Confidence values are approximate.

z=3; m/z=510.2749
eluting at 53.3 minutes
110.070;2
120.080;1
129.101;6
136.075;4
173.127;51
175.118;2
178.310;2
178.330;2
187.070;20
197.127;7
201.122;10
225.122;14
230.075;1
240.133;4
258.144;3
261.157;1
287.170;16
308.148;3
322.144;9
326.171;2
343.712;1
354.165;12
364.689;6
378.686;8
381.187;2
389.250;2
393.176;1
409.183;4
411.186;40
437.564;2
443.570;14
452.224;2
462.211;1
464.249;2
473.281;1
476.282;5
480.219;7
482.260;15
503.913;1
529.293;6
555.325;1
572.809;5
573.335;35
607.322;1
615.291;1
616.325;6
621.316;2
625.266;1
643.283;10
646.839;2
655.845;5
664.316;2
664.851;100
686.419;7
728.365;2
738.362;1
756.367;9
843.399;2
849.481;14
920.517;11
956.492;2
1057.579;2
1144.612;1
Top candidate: SLPSSHAYLPSLTR
Match confidence: very strong, 99%
Modifications: none; Share of listed intensity explained: 63%; Bond coverage: 11 of 13; Order not fixed by the main ion series: S1-L2, L12-T13
Peaks accounted for: y(1) 175.118, y(3) 389.250, y(4) 476.282, y(5) 573.335, y(5)^2 287.170, y(6) 686.419, y(6)^2 343.712, y(7) 849.481, y(8) 920.517, y(9) 1057.579, y(9)^2 529.293, y(10) 1144.612, y(10)^2 572.809, y(11)^2 616.325, y(12)^2 664.851, y(12)^3 443.570, b(2) 201.122, b(8) 843.399, b(9) 956.492, y(5)-18 555.325, y(11)-18^2 607.322, y(12)-18^2 655.845, a(2) 173.127, int PSSH 409.183, int PSSHA 480.219, int PSSHAY 643.283, H immonium 110.070, Y immonium 136.075

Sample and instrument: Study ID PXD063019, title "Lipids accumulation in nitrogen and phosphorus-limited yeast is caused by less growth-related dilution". Species in the dataset: Yarrowia lipolytica and Rhodotorula toruloides. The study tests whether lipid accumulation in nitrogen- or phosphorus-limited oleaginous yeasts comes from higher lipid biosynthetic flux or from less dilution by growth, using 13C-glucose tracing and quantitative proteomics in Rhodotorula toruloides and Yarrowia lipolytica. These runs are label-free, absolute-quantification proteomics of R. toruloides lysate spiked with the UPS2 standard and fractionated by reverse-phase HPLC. Conditions of this sample: strain: IFO0880; material: cells; method: label-free data-dependent acquisition, Orbitrap Fusion Lumos. Proteins were cut into peptides with trypsin. Fragment ions were generated by HCD.